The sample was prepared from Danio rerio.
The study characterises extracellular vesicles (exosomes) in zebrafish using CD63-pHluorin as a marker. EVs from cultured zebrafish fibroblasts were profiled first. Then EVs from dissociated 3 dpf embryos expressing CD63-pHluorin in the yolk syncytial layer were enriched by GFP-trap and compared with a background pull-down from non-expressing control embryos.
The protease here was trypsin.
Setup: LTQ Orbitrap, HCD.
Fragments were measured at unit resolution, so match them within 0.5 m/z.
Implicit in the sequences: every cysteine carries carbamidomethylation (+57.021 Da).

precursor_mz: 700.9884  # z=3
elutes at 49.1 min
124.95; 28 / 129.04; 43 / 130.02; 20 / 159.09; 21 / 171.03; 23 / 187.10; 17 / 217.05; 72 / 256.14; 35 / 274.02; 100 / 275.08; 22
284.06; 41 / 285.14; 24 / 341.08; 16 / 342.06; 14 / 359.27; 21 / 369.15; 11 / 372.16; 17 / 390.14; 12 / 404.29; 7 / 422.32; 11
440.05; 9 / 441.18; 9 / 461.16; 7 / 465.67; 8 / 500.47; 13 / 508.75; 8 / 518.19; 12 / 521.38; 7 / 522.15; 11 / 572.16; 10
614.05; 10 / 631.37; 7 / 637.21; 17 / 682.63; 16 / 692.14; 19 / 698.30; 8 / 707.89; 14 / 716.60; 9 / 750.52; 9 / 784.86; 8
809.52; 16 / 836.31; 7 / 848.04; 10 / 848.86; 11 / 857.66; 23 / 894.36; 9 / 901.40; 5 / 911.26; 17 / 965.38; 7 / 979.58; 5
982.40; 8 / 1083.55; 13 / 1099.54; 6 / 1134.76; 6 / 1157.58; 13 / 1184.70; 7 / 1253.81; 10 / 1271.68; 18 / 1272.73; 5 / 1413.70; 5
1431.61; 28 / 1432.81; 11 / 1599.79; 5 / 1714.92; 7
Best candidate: TDGLPWCSTTADYDKDKK
Confidence: very strong
Mods: only the fixed ones; Elemental formula: C90H137N23O33S; Precursor mass error: -1.7 ppm; Matched intensity: 50%; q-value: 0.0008; Source protein: Matrix metalloproteinase-9 (mmp9, Q7T317); Residues: 251-268; Species: Danio rerio
Peaks accounted for:
129.04  y1-18
159.09  immonium W
217.05  b2
256.14  b3-18
274.02  b3
369.15  b4-18
372.16  y3-18
390.14  y3
518.19  y4
716.60  y12^2
809.52  y13^2
848.86  y14-18^2
857.66  y14^2
894.36  y7-17
911.26  y7
965.38  y8-17
982.40  y8
1083.55  y9
1184.70  y10
1271.68  y11
1272.73  y11 isotope
1413.70  y12-18
1431.61  y12
1599.79  y13-18
1714.92  y14